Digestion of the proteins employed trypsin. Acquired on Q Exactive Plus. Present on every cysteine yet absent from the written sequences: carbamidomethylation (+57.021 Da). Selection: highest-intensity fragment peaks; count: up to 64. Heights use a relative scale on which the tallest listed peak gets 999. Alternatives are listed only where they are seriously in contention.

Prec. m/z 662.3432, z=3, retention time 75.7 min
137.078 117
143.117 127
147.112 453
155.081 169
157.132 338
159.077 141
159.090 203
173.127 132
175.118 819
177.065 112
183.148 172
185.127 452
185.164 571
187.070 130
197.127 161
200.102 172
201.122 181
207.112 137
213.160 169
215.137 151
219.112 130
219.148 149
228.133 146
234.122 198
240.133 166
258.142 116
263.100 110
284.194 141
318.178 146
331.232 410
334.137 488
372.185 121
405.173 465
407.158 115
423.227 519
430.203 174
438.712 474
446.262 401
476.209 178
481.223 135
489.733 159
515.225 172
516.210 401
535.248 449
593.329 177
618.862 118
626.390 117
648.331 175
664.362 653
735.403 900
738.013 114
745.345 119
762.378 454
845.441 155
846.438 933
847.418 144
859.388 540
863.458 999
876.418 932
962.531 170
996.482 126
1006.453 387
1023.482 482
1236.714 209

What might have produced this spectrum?
KENYLNNFVQAAFDAIK [almost certain, 99%]

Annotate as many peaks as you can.
147.112  y(1)
157.132  internal-AI-28
159.077  internal-DA-28
185.127  internal-AI
187.070  internal-DA
200.102  internal-QA
219.112  internal-AF
228.133  internal-LN
240.133  b(2)-18
258.142  b(2)
263.100  internal-FD
331.232  y(3)
334.137  internal-AFD
372.185  b(3)
405.173  internal-AAFD
423.227  y(8)-18(2+)
430.203  b(7)-17(2+)
438.712  b(7)(2+)
446.262  y(4)
535.248  b(4)
593.329  y(5)
648.331  b(5)
664.362  y(6)
735.403  y(7)
745.345  b(6)-17
762.378  b(6)
845.441  y(8)-18
846.438  y(8)-17
859.388  b(7)-17
863.458  y(8)
876.418  b(7)
962.531  y(9)
1006.453  b(8)-17
1023.482  b(8)